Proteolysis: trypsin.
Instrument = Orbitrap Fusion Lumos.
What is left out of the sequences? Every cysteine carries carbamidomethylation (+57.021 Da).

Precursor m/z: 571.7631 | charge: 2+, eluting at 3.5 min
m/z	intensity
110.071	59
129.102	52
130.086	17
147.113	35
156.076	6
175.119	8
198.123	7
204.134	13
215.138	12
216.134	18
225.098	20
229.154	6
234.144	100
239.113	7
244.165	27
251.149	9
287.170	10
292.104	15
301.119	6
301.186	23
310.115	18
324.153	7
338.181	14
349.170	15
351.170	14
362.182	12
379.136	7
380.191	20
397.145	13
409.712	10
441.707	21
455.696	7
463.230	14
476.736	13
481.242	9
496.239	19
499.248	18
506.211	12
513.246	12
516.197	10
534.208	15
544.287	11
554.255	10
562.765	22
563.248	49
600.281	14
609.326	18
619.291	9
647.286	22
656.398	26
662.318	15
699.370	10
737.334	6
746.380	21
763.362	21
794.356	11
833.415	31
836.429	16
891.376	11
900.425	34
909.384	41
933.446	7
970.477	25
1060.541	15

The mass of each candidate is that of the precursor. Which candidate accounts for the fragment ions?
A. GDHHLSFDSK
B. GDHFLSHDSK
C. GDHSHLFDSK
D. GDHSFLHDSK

Which one? C, GDHSHLFDSK. The b and y ions that match come to 11 for A, 8 for B, 15 for C and 10 for D.

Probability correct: 0.99
Explained peaks: 234.144 y2, 110.071 imm(H), 129.102 y1-H2O, 563.248 p-NH3++, 909.384 b8, 147.113 y1, 833.415 y7, 970.477 y8, 562.765 p-H2O++, 647.286 b6, 746.380 y6, 225.098 internal HS, 496.239 y4, 310.115 b3, 216.134 y2-H2O, 609.326 y5, 130.086 y1-NH3, 292.104 b3-H2O, 349.170 y3, 534.208 b5, 338.181 internal SHL, 476.736 y8-H2O++, 397.145 b4, 513.246 internal HLFD, 506.211 a5, 794.356 b7, 891.376 b8-H2O, 516.197 b5-H2O, 251.149 internal HL, 619.291 a6, 324.153 b6++, 379.136 b4-H2O